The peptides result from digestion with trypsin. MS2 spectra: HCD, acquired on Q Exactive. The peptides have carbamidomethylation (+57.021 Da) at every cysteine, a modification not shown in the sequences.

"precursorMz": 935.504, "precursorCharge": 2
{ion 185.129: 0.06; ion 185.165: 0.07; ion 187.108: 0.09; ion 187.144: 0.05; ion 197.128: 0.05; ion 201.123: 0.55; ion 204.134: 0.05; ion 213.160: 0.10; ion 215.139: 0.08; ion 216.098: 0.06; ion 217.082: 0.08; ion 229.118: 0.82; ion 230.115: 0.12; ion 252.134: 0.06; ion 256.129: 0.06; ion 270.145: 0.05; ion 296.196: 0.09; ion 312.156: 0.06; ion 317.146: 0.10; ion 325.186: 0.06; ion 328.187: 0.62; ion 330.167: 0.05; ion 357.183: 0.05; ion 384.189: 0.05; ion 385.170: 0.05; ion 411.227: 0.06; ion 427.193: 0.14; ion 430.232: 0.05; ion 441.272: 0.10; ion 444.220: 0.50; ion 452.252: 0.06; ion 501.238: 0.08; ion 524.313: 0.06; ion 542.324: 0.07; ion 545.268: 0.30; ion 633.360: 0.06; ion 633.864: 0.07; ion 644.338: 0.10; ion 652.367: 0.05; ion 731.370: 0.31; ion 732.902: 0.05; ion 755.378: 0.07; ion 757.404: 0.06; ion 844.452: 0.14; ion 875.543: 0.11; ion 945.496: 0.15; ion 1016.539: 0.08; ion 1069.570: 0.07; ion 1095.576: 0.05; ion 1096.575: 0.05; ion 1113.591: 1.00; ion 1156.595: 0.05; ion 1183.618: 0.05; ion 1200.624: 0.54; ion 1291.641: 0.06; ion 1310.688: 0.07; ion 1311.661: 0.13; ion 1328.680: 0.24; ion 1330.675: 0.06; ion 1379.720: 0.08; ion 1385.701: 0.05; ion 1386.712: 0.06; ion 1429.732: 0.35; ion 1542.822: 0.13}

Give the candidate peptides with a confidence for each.
#1 DIVLTQSPATLSVTPGDR | 99%

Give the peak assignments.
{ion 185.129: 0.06 ?; ion 185.165: 0.07 int. IV-CO; ion 187.108: 0.09 int. SV; ion 187.144: 0.05 int. LT-CO; ion 197.128: 0.05 int. LT-H2O; ion 201.123: 0.55 a(2); ion 204.134: 0.05 ?; ion 213.160: 0.10 int. IV; ion 215.139: 0.08 int. LT; ion 216.098: 0.06 int. QS; ion 217.082: 0.08 ?; ion 229.118: 0.82 b(2); ion 230.115: 0.12 int. TQ; ion 252.134: 0.06 int. PAT-H2O; ion 256.129: 0.06 int. SPA; ion 270.145: 0.05 int. PAT; ion 296.196: 0.09 ?; ion 312.156: 0.06 ?; ion 317.146: 0.10 int. TQS; ion 325.186: 0.06 ?; ion 328.187: 0.62 b(3); ion 330.167: 0.05 ?; ion 357.183: 0.05 ?; ion 384.189: 0.05 int. QSPA; ion 385.170: 0.05 ?; ion 411.227: 0.06 ?; ion 427.193: 0.14 y(4)-NH3; ion 430.232: 0.05 int. LTQS; ion 441.272: 0.10 b(4); ion 444.220: 0.50 y(4); ion 452.252: 0.06 ?; ion 501.238: 0.08 ?; ion 524.313: 0.06 b(5)-H2O; ion 542.324: 0.07 b(5); ion 545.268: 0.30 y(5); ion 633.360: 0.06 ?; ion 633.864: 0.07 ?; ion 644.338: 0.10 y(6); ion 652.367: 0.05 b(6)-H2O; ion 731.370: 0.31 y(7); ion 732.902: 0.05 ?; ion 755.378: 0.07 ?; ion 757.404: 0.06 b(7); ion 844.452: 0.14 y(8); ion 875.543: 0.11 ?; ion 945.496: 0.15 y(9); ion 1016.539: 0.08 y(10); ion 1069.570: 0.07 ?; ion 1095.576: 0.05 y(11)-H2O; ion 1096.575: 0.05 y(11)-H2O isotope; ion 1113.591: 1.00 y(11); ion 1156.595: 0.05 ?; ion 1183.618: 0.05 ?; ion 1200.624: 0.54 y(12); ion 1291.641: 0.06 ?; ion 1310.688: 0.07 ?; ion 1311.661: 0.13 y(13)-NH3; ion 1328.680: 0.24 y(13); ion 1330.675: 0.06 ?; ion 1379.720: 0.08 ?; ion 1385.701: 0.05 ?; ion 1386.712: 0.06 ?; ion 1429.732: 0.35 y(14); ion 1542.822: 0.13 y(15)}

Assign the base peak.
m/z 1113.591 is due to y(11), that is, the last 11 residues (PATLSVTPGDR), charge 1+.

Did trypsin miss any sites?
Missed sites: 0.

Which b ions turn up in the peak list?
b2, b3, b4, b5 and b7.

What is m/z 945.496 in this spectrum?
The m/z 945.496 peak is y(9), meaning the last 9 residues (TLSVTPGDR), charge 1+.